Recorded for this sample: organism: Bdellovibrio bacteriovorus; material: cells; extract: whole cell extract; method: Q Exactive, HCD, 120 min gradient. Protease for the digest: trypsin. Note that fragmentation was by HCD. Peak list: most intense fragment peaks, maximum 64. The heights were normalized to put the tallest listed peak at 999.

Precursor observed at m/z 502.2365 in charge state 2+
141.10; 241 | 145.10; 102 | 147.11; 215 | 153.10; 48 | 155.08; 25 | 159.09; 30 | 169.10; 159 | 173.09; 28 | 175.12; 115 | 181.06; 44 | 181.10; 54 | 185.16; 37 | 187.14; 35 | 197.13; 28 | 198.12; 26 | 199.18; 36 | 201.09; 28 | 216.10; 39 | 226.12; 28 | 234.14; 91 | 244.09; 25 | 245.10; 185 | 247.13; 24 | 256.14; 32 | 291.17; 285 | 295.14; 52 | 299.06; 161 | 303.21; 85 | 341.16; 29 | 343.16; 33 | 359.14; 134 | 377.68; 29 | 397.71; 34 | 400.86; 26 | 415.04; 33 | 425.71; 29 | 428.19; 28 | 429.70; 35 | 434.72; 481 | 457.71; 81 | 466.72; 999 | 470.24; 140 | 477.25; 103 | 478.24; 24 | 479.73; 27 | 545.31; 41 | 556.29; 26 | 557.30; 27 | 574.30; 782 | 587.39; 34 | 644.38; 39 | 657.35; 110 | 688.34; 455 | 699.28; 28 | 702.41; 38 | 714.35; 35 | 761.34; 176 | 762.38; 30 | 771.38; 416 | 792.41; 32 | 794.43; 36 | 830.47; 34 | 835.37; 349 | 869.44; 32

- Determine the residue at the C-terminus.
  K, that is, lysine.

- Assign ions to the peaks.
  147.11 y1 +K | 234.14 y2 +S | 291.17 y3 +G | 477.25 y4 +W | 574.30 y5 +P | 688.34 y6 +N | 835.37 y7 +M(+15.99) | 466.72 y8++ +P | 169.10 b2 +AP | 771.38 y7-CH4SO | 434.72 y8-CH4SO++ | 457.71 y8-H2O++ | 141.10 a2 | 470.24 p-CH4SO++ | 245.10 int(PM(+15.99)) | 341.16 int(PWG) | 359.14 int(PM(+15.99)N) | 428.19 int(PWGS) | 699.28 int(PM(+15.99)NPWG) | 159.09 Imm-W

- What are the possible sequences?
  APM(+15.99)NPWGSK (0.99)

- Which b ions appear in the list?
  b2.